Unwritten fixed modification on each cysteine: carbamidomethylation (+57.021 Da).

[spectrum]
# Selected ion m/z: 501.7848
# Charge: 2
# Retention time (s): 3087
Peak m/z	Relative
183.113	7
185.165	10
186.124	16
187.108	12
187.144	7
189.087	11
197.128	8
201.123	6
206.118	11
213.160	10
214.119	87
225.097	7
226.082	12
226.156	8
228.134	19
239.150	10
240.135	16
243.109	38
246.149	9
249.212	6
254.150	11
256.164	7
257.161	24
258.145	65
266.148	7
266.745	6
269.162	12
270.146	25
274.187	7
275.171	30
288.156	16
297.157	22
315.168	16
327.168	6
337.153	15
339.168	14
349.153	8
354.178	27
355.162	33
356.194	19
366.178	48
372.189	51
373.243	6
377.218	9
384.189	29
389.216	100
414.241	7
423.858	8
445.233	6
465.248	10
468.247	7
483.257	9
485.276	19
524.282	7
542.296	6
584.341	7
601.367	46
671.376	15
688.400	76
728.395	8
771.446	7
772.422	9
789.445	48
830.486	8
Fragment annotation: 185.165 -> VI-CO internal; 186.124 -> a2; 187.108 -> SV internal; 189.087 -> TS internal; 213.160 -> VI internal; 214.119 -> b2; 228.134 -> IN internal; 243.109 -> NQ internal; 257.161 -> y2-H2O; 258.145 -> y2-NH3; 270.146 -> TSV-H2O internal; 275.171 -> y2; 288.156 -> TSV internal; 297.157 -> b3-H2O; 315.168 -> b3; 356.194 -> INQ internal; 372.189 -> y3-NH3; 384.189 -> b4-H2O; 389.216 -> y3; 483.257 -> b5-H2O; 485.276 -> y4-NH3; 584.341 -> y5-NH3; 601.367 -> y5; 671.376 -> y6-NH3; 688.400 -> y6; 728.395 -> b7; 771.446 -> y7-H2O; 772.422 -> y7-NH3; 789.445 -> y7
Best hit: [Carbamyl]-GLTSVINQK
P(correct): 0.90
Mods: carbamylation on the N-terminus
Chemical formula: C42H75N13O15
Monoisotopic mass: 1001.5506 Da
Matched intensity: 69%
Organism: Homo sapiens
Observed mass: 1001.555 Da
Stretches of unproven order: G1-L2, V5-I6, Q8-K9

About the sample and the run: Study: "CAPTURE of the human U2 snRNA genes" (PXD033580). Source species: Homo sapiens. Conditions of this sample: strain: HEK293 stably expressing dCas9BAP and BirA; material: crosslinked chromatin; treatment: no guide (dCas9 alone); extract: streptavidin pull-down of biotinylated dCas9 (CAPTURE). For digestion, trypsin was used. Tandem mass spectra were obtained on Q Exactive by means of HCD fragmentation.